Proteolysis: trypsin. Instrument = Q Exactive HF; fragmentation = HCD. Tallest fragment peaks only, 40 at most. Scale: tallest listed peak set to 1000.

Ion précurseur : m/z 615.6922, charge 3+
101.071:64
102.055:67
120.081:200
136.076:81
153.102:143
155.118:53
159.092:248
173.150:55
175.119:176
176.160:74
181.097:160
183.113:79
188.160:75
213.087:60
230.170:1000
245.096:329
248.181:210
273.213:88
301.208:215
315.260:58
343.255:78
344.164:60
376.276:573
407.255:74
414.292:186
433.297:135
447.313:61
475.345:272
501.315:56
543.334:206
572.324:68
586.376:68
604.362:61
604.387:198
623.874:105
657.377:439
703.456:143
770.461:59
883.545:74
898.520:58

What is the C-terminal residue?
Residue: lysine (K).

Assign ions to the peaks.
y1+ +K[TMT6plex] 376.28 | y2+ +V 475.35 | y3+ +E 604.39 | y4+ +V 703.46 | b1+ +[TMT6plex]-A 301.21 | b2+ +L 414.29 | b3+ +E 543.33 | b4+ +N 657.38 | b5+ +I 770.46 | b6+ +Q 898.52 | y3-H2O+ 586.38 | y6-CH4SO+ 883.55 | a1+ 273.21 | internal-PM[Oxidation]V 344.16 | Q immonium 101.07 | E immonium 102.06 | tag ion 230.17

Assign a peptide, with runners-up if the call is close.
[TMT6plex]-ALENIQPM[Oxidation]VEVK[TMT6plex], near certain

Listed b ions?
b1, b2, b3, b4, b5 and b6.

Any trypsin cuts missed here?
No missed cleavages.